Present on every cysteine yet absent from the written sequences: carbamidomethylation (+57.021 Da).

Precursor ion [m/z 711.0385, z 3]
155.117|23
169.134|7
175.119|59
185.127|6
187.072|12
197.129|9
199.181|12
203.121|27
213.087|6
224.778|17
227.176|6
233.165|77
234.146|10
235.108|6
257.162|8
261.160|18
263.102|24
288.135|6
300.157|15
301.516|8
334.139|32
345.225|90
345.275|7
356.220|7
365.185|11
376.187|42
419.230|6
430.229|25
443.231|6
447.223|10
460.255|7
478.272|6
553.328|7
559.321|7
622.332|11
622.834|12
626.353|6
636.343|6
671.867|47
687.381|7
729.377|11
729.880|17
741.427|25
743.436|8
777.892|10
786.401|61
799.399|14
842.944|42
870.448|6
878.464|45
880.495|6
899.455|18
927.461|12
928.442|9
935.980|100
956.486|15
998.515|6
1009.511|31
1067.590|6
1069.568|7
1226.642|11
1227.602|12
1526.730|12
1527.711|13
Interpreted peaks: 175.12: y1 | 185.13: int AL | 187.07: int DA | 233.17: a2 | 235.11: int FD-CO | 257.16: y2-NH3 | 261.16: b2 | 263.10: int FD | 300.16: int DAL | 334.14: int FDA | 345.23: y3 | 376.19: b3 | 419.23: a4 | 447.22: b4 | 460.26: y4 | 622.33: y11²⁺ | 622.83: y11²⁺ M+1 | 671.87: y12²⁺ | 729.38: y13²⁺ | 729.88: y13²⁺ M+1 | 741.43: y7 | 777.89: y14-NH3²⁺ | 786.40: y14²⁺ | 842.94: y15²⁺ | 878.46: y16²⁺ | 880.50: y8-NH3 | 927.46: y17-NH3²⁺ | 935.98: y17²⁺ | 1009.51: y18²⁺ | 1226.64: y11-NH3
Ranked matches:
#1 IFDALNDVSQMRPAIDAVR | 99%
Modified residues: none; Formula: C92H151N27O29S; Explained intensity: 71%; Bonds covered: 12 of 18; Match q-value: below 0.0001; Protein match: Pyruvate carboxylase (OGH68_01335, A0ABY6HZW2); Protein's organism: Streptomyces peucetius

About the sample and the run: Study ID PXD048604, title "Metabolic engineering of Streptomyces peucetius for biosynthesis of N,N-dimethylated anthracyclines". The sample originates from Streptomyces peucetius subsp. caesius. Digested with trypsin. Run on Q Exactive HF, fragmented with HCD.